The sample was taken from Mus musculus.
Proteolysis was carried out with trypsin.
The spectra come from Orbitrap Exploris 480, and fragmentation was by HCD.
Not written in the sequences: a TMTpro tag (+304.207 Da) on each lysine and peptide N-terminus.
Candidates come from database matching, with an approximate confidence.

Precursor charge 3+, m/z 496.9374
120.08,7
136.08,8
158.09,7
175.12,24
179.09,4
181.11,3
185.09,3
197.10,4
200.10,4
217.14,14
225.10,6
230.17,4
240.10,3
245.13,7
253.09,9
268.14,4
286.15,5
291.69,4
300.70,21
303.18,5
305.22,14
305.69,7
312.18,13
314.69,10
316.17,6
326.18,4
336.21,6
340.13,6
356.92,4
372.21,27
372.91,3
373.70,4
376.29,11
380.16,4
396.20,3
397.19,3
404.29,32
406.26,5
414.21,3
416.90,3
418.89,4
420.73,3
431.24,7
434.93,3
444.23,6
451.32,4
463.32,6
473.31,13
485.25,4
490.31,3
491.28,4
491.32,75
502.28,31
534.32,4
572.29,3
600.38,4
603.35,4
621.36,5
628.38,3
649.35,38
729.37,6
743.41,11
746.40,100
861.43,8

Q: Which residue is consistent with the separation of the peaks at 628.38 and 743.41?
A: The difference is 115.03, which corresponds to aspartate (D), residue mass 115.03.

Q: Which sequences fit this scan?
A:
* VSHDPFAQQR	99%

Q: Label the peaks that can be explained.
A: Imm-F = 120.08 | y(1)-NH3+ = 158.09 | y(1)+ = 175.12 | internal SH-CO = 197.10 | internal AQ = 200.10 | internal PF-CO = 217.14 | internal SH = 225.10 | internal PF = 245.13 | internal HD = 253.09 | y(2)-NH3+ = 286.15 | y(2)+ = 303.18 | whole tag = 305.22 | b(3)-H2O++ = 305.69 | b(3)++ = 314.69 | internal PFA = 316.17 | internal SHD = 340.13 | b(4)++ = 372.21 | y(6)++ = 373.70 | a(1)+ = 376.29 | b(1)+ = 404.29 | y(3)-NH3+ = 414.21 | b(5)++ = 420.73 | y(3)+ = 431.24 | internal PFAQ = 444.23 | a(2)+ = 463.32 | b(2)-H2O+ = 473.31 | y(4)-NH3+ = 485.25 | b(2)+ = 491.32 | y(4)+ = 502.28 | internal PFAQQ = 572.29 | a(3)+ = 600.38 | b(3)+ = 628.38 | y(5)+ = 649.35 | y(6)-NH3+ = 729.37 | b(4)+ = 743.41 | y(6)+ = 746.40 | y(7)+ = 861.43